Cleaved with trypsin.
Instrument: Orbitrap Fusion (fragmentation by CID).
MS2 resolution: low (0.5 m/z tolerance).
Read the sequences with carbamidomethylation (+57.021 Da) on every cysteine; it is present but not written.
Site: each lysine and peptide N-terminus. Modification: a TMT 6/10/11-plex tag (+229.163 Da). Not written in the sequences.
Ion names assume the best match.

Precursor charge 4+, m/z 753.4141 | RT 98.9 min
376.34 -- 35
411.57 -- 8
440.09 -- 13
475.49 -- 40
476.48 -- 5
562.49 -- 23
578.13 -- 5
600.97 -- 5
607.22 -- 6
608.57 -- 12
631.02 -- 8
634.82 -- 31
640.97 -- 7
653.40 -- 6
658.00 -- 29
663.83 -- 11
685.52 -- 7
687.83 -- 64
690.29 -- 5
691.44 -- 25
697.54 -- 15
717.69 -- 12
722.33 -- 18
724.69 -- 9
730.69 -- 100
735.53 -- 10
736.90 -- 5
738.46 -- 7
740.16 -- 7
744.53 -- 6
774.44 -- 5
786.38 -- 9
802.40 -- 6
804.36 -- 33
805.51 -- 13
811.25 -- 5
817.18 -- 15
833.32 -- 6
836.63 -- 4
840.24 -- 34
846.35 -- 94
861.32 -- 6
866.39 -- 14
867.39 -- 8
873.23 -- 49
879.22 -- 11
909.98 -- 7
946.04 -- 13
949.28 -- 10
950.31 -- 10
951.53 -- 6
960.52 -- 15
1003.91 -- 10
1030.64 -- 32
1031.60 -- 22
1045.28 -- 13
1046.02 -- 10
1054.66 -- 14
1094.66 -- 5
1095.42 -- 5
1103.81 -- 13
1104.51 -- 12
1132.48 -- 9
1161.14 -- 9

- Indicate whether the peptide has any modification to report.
  Modifications to report: none.

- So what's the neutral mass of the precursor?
  3009.627 Da, which is the difference m/z − 1.00728 multiplied by 4.

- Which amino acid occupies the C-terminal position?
  Lysine, symbol K.

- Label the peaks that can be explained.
  376.34 y1
475.49 y2
476.48 y2 M+1
562.49 y3
608.57 b7++
658.00 b8++
804.36 y6
805.51 y6 M+1
866.39 b11++
909.98 b12++
960.52 b13++
1054.66 b15++
1104.51 b16++
1132.48 b17++
1161.14 b18++

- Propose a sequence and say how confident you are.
  LASEKEVVECQSTSTVGGQSVK - 99%

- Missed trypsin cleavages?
  1 found, after K5.

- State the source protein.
  Remodeling and spacing factor 1 (RSF1, Q96T23), residues 641 to 662.

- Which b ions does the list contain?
  b7, b8, b11, b12, b13, b15, b16, b17 and b18.